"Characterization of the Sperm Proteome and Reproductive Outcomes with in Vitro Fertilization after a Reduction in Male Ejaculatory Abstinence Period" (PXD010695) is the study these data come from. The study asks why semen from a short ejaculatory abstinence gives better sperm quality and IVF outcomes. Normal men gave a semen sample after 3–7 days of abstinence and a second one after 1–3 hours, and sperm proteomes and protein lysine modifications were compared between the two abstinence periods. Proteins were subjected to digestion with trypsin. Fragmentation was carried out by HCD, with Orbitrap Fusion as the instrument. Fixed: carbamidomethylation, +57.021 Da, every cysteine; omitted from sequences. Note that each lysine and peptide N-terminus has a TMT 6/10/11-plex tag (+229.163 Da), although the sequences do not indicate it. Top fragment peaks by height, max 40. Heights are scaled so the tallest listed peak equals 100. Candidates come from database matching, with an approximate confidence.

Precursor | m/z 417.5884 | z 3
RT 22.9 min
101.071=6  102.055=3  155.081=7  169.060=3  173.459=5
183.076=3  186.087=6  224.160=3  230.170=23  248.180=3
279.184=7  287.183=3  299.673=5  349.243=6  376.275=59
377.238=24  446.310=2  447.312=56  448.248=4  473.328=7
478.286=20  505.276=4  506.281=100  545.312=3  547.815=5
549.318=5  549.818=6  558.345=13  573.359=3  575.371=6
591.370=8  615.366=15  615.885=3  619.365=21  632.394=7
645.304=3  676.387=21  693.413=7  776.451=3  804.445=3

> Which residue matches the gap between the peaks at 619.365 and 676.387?
Between the peaks lies a gap of 57.022, matching glycine (G), for which the residue mass is 57.021.

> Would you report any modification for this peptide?
No.

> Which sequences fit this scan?
FEIGQAK - very high, 99%

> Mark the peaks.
[(506.281, "b2"), (376.275, "y1"), (447.312, "y2"), (377.238, "b1"), (230.170, "whole tag"), (676.387, "b4"), (619.365, "b3"), (478.286, "a2"), (615.366, "y4-NH3"), (558.345, "y3-NH3"), (591.370, "a3"), (632.394, "y4"), (101.071, "imm(Q)"), (575.371, "y3"), (349.243, "a1"), (186.087, "int(GQ)"), (102.055, "imm(E)"), (804.445, "b5"), (224.160, "y2 2+"), (776.451, "a5")]

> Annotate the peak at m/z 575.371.
The m/z 575.371 peak is y3, meaning the last 3 residues (QAK), charge 1+.

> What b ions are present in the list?
b1, b2, b3, b4 and b5.

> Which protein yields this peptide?
Transketolase-like protein 1 (TKTL1, P51854), residues 461 to 467; it is shared, with other genes numbering 1.